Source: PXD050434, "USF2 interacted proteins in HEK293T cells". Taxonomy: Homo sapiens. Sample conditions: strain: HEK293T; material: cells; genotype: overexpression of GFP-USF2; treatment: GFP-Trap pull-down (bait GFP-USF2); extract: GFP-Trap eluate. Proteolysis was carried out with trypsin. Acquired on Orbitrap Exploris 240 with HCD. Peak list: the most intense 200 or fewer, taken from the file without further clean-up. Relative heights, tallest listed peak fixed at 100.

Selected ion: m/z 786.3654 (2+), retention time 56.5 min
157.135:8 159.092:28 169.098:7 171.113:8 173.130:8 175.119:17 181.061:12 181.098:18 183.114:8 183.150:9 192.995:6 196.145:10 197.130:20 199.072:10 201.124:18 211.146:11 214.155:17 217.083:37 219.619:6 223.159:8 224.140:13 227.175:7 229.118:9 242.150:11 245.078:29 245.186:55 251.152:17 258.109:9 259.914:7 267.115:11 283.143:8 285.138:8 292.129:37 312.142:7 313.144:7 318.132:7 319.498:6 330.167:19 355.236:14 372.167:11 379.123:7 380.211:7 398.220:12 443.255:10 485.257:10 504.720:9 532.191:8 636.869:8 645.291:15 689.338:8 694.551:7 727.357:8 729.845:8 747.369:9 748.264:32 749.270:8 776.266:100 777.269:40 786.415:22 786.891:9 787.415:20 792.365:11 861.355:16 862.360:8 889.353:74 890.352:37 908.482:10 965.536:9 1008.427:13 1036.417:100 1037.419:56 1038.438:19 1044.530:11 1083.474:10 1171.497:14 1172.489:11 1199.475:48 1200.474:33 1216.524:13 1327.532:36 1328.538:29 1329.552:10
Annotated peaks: 245.186 y_2 | 245.078 b_2 | 776.266 b_6 | 889.353 b_7 | 1036.417 b_8 | 1199.475 b_9 | 1327.532 b_10 | 227.175 y_2-H2O | 355.236 y_3-H2O | 217.083 a_2 | 861.355 a_7 | 1008.427 a_8 | 372.167 SFH internal | 398.220 FHI internal | 777.269 b_6 M+1 | 862.360 a_7 M+1 | 890.352 b_7 M+1 | 1037.419 b_8 M+1 | 1200.474 b_9 M+1 | 1328.538 b_10 M+1 | 1329.552 b_10 M+2
Rank 1: DEC[+57.0215]SFHIFYQLL
Confidence: almost certain
Chemical formula: C73H102N16O21S | Precursor error: +2.3 ppm | Explained intensity: 52% | Bonds covered: 6 of 11 | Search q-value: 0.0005 | Organism: Homo sapiens | Neutral mass: 1570.716 Da | Peptide ends: one end was not made by the enzyme | Residues whose order the peaks leave open: D1-E2, C3-H6